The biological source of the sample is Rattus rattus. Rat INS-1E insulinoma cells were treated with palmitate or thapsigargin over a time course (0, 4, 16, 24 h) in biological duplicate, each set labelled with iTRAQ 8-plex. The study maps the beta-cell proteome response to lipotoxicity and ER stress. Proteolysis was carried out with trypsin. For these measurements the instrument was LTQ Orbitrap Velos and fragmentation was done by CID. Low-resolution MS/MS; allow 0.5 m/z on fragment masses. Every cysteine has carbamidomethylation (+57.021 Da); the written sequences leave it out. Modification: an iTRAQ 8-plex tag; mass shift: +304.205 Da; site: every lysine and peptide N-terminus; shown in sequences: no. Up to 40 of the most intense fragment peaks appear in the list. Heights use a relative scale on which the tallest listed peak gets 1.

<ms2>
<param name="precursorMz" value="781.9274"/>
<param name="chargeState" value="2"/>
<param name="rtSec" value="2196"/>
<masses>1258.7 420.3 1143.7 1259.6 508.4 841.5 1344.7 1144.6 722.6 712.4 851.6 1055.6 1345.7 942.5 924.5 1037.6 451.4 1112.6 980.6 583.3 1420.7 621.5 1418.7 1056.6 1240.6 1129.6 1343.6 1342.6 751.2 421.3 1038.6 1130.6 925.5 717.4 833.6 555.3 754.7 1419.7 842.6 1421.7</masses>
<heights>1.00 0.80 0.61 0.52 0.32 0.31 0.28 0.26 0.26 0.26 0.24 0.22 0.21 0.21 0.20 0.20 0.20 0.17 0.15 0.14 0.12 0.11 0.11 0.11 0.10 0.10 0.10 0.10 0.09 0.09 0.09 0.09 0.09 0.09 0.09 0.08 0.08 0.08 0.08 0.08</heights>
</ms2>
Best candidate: DYEETIGK
Match confidence: 99%
Modifications: only the fixed ones; Molecular formula: C55[13C]14H111N15[15N]2O23; Intensity explained: 63%; Bonds covered: 7 of 7; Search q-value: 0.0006
Peak identities: 420.3 (b1) | 421.3 (b1 M+1) | 451.4 (y1) | 508.4 (y2) | 555.3 (a2) | 583.3 (b2) | 621.5 (y3) | 712.4 (b3) | 722.6 (y4) | 833.6 (y5-H2O) | 841.5 (b4) | 842.6 (b4 M+1) | 851.6 (y5) | 924.5 (b5-H2O) | 925.5 (b5-H2O M+1) | 942.5 (b5) | 980.6 (y6) | 1037.6 (b6-H2O) | 1038.6 (b6-H2O M+1) | 1055.6 (b6) | 1056.6 (b6 M+1) | 1112.6 (b7) | 1143.7 (y7) | 1144.6 (y7 M+1)